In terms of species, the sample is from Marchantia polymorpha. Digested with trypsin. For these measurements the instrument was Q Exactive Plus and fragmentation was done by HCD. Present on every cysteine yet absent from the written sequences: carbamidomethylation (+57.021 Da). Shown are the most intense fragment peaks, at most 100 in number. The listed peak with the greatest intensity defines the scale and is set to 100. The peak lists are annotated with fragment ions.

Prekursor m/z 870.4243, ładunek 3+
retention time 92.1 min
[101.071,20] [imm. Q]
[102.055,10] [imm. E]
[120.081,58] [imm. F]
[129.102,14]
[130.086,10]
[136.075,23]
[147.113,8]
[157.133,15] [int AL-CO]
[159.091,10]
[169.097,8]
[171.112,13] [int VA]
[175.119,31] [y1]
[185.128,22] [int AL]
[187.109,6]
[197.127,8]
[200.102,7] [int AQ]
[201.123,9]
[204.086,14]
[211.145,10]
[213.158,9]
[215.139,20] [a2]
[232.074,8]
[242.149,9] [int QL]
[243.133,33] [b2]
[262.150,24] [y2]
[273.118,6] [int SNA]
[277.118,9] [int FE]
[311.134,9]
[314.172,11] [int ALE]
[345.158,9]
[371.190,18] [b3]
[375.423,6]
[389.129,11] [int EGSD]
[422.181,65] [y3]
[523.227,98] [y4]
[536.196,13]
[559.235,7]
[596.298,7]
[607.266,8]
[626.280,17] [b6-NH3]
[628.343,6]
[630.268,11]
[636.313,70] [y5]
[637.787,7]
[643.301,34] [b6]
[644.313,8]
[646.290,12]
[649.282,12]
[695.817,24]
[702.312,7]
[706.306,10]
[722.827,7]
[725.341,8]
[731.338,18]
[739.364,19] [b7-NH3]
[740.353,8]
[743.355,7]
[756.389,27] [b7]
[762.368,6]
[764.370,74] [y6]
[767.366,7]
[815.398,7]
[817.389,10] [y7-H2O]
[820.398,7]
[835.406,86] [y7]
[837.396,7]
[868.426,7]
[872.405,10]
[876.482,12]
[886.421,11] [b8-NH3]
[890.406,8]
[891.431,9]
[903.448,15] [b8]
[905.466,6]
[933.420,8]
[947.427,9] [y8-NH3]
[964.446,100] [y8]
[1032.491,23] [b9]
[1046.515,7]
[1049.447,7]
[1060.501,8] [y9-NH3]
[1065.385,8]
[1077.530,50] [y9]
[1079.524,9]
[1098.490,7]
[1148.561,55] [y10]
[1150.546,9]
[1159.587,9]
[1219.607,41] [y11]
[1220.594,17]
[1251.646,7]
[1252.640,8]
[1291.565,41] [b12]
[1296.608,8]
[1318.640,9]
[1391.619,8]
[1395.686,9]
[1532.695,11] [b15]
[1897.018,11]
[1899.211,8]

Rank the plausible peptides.
LEQSNALFEGSDVAALEAQLTCSR - confident, 99%